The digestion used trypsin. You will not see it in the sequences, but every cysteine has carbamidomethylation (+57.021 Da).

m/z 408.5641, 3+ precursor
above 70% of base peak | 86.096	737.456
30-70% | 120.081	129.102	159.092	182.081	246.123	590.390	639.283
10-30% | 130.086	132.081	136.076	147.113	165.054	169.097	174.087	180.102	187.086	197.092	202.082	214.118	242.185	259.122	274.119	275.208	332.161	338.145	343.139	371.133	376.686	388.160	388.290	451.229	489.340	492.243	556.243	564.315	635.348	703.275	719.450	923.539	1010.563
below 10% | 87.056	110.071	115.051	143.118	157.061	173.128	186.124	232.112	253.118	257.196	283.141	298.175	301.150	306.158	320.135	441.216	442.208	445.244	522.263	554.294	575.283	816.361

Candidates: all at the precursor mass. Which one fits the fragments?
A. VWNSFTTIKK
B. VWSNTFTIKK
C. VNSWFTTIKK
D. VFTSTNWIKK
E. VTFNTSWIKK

Answer: C

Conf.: firm
Fragment annotation: {"y6+": 737.456, "L/I immonium": 86.096, "y1-H2O+": 129.102, "y5+": 590.390, "W immonium": 159.092, "internal-SW-CO": 246.123, "F immonium": 120.081, "y2+": 275.208, "internal-SW": 274.119, "y1+": 147.113, "y4+": 489.340, "y7+": 923.539, "b2+": 214.118, "y1-NH3+": 130.086, "y8+": 1010.563, "internal-NS": 202.082, "y6-H2O+": 719.450, "internal-NS-CO": 174.087, "b2-NH3+": 197.092, "internal-IK": 242.185, "internal-NSW": 388.160, "y3+": 388.290, "N immonium": 87.056, "y9-NH3++": 554.294, "y2-H2O+": 257.196, "a2+": 186.124, "b3+": 301.150, "b3-H2O+": 283.141}